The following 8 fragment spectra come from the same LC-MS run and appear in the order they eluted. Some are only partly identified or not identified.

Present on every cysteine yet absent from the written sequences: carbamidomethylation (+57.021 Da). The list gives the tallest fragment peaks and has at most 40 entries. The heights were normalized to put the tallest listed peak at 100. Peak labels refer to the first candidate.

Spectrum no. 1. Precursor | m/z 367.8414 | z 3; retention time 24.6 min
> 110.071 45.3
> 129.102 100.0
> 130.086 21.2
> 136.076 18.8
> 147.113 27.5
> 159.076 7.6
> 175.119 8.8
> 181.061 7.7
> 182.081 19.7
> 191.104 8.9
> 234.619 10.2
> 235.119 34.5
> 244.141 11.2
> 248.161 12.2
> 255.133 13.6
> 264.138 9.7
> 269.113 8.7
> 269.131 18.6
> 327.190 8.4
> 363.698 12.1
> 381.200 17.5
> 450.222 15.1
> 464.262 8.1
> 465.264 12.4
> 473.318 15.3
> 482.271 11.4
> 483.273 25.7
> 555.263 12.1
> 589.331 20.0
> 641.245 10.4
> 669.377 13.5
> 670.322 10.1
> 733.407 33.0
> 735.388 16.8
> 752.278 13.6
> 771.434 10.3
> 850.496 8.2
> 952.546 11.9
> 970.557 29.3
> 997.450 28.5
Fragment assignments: 147.113 [y1 +K], 589.331 [y6], 363.698 [y7(2+) +H], 129.102 [y1-H2O], 130.086 [y1-NH3], 997.450 [y9-NH3], 110.071 [Imm-H]
Top candidate: SQCHGTGQVK (highly likely)
Residues whose order the peaks leave open: S1-C3, G5-V9

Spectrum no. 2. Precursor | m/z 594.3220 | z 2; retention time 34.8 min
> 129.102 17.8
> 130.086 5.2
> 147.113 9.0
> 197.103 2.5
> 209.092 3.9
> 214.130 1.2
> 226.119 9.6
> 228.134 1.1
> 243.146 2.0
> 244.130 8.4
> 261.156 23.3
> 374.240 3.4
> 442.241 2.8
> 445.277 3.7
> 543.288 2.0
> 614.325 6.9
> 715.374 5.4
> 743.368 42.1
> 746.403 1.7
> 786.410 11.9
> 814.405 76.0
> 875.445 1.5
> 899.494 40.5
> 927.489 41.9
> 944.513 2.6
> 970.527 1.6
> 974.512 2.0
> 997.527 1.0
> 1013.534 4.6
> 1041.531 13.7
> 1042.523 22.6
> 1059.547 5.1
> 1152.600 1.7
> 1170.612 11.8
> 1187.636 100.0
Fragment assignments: 147.113 [y1 +K], 261.156 [y2 +N], 374.240 [y3 +I], 445.277 [y4 +A], 746.403 [y7 +TAE], 875.445 [y8 +E], 974.512 [y9 +V], 214.130 [b2 +GR], 442.241 [b4 +VE], 543.288 [b5 +T], 614.325 [b6 +A], 743.368 [b7 +E], 814.405 [b8 +A], 927.489 [b9 +I], 1041.531 [b10 +N], 129.102 [y1-H2O], 130.086 [y1-NH3], 243.146 [y2-H2O], 244.130 [y2-NH3], 197.103 [b2-NH3], 715.374 [a7], 786.410 [a8], 899.494 [a9], 1013.534 [a10], 1187.636 [p], 228.134 [internal IN]
Top candidate: GRVETAEAINK (almost certain)
Residues whose order the peaks leave open: G1-R2

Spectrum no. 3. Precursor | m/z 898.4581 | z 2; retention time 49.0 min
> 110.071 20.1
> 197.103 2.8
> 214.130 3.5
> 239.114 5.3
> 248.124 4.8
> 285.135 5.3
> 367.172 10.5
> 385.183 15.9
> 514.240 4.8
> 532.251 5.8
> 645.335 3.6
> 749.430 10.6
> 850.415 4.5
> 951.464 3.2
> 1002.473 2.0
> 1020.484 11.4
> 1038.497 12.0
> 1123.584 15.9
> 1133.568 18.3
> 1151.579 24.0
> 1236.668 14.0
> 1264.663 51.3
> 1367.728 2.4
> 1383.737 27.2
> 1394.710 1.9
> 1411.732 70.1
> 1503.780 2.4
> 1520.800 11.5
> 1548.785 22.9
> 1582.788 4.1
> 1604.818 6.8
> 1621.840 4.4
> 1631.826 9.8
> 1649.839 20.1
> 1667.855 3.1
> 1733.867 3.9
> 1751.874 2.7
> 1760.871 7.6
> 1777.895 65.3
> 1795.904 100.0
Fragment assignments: 248.124 [y2 +TQ], 385.183 [y3 +H], 532.251 [y4 +F], 645.335 [y5 +L], 1582.788 [y14], 214.130 [b2 +GR], 850.415 [b8], 951.464 [b9 +T], 1038.497 [b10 +S], 1151.579 [b11 +I], 1264.663 [b12 +L], 1411.732 [b13 +F], 1548.785 [b14 +H], 1649.839 [b15 +T], 367.172 [y3-H2O], 514.240 [y4-H2O], 197.103 [b2-NH3], 1020.484 [b10-H2O], 1133.568 [b11-H2O], 1394.710 [b13-NH3], 1631.826 [b15-H2O], 1123.584 [a11], 1236.668 [a12], 1383.737 [a13], 1520.800 [a14], 1621.840 [a15], 1795.904 [p], 239.114 [internal TH], 285.135 [internal FH], 110.071 [Imm-H]
Top candidate: GRPATHTETSILFHTQ (almost certain)
Residues whose order the peaks leave open: G1-R2, P3-E8

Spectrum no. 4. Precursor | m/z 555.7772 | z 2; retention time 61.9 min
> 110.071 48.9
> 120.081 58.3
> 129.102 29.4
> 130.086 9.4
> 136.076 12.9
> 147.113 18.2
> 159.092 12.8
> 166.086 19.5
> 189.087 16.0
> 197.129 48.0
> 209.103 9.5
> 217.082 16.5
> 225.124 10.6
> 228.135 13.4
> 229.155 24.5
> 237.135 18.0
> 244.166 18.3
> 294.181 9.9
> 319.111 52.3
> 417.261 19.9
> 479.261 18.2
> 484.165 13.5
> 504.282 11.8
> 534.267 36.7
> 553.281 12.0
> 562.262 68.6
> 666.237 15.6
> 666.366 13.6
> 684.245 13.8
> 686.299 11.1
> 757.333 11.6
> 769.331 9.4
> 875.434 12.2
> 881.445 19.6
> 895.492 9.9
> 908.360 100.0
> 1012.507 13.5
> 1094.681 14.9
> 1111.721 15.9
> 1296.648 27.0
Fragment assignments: 147.113 [y1 +K], 294.181 [y2 +F], 553.281 [y5 +AGM], 666.366 [y6 +I], 217.082 [b2 +SE], 129.102 [y1-H2O], 130.086 [y1-NH3], 189.087 [a2], 120.081 [Imm-F]
Top candidate: SEEVIAGMFK (highly likely)
Residues whose order the peaks leave open: S1-E2, E3-V4, A6-M8

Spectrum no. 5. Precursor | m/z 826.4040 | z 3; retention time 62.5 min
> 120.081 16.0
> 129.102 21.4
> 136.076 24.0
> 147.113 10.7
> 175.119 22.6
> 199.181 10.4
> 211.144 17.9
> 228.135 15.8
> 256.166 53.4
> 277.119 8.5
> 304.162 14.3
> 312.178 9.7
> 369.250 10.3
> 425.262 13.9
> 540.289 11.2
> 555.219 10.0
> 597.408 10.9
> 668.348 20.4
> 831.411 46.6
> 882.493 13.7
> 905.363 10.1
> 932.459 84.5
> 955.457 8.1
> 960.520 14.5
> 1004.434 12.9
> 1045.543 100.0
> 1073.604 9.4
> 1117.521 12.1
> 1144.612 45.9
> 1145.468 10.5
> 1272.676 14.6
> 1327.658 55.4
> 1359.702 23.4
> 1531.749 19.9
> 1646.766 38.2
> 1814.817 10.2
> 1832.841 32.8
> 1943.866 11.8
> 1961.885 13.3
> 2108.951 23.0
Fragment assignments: 175.119 [y1 +R], 312.178 [y2 +H], 425.262 [y3 +L], 540.289 [y4 +D], 668.348 [y5 +Q], 932.459 [y7 +TY], 1045.543 [y8 +L], 1144.612 [y9 +V], 1272.676 [y10 +Q], 1359.702 [y11 +S], 1531.749 [y13 +GD], 1832.841 [y16 +GEN(deam)], 1961.885 [y17 +E], 2108.951 [y18 +F], 256.166 [b3 +AAI], 369.250 [b4 +I], 1814.817 [y16-H2O], 1943.866 [y17-H2O], 228.135 [internal QV], 277.119 [internal FE], 120.081 [Imm-F], 136.076 [Imm-Y]
Top candidate: AAIIFEGEN(deam)GDSQVLTYQDLHR (highly likely)
Residues whose order the peaks leave open: A1-I3, G7-N9, G10-D11, T16-Y17

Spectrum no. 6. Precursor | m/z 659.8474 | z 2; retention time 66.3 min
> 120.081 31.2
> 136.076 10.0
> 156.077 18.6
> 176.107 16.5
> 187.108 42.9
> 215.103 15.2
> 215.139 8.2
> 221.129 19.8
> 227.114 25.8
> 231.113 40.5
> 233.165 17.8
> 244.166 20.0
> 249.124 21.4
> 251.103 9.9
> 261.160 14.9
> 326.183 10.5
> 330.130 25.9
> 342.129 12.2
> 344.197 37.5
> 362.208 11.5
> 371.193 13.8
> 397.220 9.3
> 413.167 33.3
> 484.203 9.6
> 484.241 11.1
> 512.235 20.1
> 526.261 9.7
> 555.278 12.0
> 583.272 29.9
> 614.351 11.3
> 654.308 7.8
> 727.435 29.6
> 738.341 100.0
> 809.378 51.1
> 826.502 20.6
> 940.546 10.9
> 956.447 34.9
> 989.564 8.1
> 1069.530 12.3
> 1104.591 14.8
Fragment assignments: 244.166 [y2 +PK], 614.351 [y5 +EQL], 727.435 [y6 +L], 826.502 [y7 +V], 989.564 [y8 +Y], 1104.591 [y9 +D], 215.103 [b2 +DV], 330.130 [b3 +D], 187.108 [a2], 371.193 [internal LEQ], 136.076 [Imm-Y]
Top candidate: DVDYVLEQLPK (almost certain)
Residues whose order the peaks leave open: D1-V2, E7-L9, P10-K11

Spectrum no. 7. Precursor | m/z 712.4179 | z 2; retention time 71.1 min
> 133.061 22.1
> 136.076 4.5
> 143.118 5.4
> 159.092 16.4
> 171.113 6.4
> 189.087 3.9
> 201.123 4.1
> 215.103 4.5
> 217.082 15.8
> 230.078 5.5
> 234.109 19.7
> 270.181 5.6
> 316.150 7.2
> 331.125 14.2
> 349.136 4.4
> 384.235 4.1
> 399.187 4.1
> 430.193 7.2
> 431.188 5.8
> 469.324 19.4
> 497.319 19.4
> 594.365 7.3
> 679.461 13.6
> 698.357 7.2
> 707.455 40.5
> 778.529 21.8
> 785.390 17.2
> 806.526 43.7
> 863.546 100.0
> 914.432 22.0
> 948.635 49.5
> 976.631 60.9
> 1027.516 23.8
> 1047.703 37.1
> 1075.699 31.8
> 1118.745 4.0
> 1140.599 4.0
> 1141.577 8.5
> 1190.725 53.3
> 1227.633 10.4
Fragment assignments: 133.061 [y1 +N], 234.109 [y2 +T], 349.136 [y3 +D], 384.235 [b3 +RLN], 497.319 [b4 +I], 707.455 [b6 +PI], 806.526 [b7 +V], 863.546 [b8 +G], 976.631 [b9 +I], 1075.699 [b10 +V], 1190.725 [b11 +D], 217.082 [y2-NH3], 331.125 [y3-H2O], 430.193 [y4-H2O], 469.324 [a4], 679.461 [a6], 778.529 [a7], 948.635 [a9], 1047.703 [a10], 143.118 [internal GI-CO], 171.113 [internal GI], 215.103 [internal VD], 270.181 [internal IVG], 316.150 [internal VDT]
Top candidate: RLNIPIVGIVDTN (almost certain)
Residues whose order the peaks leave open: R1-N3, P5-I6

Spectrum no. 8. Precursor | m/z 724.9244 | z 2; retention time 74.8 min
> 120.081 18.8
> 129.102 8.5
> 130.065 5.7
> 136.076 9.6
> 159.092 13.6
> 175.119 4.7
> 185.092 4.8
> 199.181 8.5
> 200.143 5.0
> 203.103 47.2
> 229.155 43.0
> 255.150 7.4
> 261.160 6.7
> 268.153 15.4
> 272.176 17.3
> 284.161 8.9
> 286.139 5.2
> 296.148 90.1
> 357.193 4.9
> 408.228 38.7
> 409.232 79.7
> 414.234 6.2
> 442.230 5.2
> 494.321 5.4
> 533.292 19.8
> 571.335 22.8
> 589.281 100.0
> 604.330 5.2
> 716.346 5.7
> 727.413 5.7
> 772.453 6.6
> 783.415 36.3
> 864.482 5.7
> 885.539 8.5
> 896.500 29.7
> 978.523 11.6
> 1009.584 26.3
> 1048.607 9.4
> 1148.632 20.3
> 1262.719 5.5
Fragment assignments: 772.453 [y7], 885.539 [y8 +L], 1048.607 [y9 +Y], 203.103 [b2 +TT], 129.102 [y1-H2O], 185.092 [b2-H2O], 284.161 [b3-H2O], 136.076 [Imm-Y]
Top candidate: TTVVYLVDLLQGK (more likely than not)

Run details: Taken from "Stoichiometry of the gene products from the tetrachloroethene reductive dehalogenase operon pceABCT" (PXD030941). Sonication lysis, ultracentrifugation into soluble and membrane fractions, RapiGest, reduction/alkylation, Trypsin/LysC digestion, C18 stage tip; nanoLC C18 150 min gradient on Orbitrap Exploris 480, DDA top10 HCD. enzyme=trypsin. MS instrument: Orbitrap Exploris 480.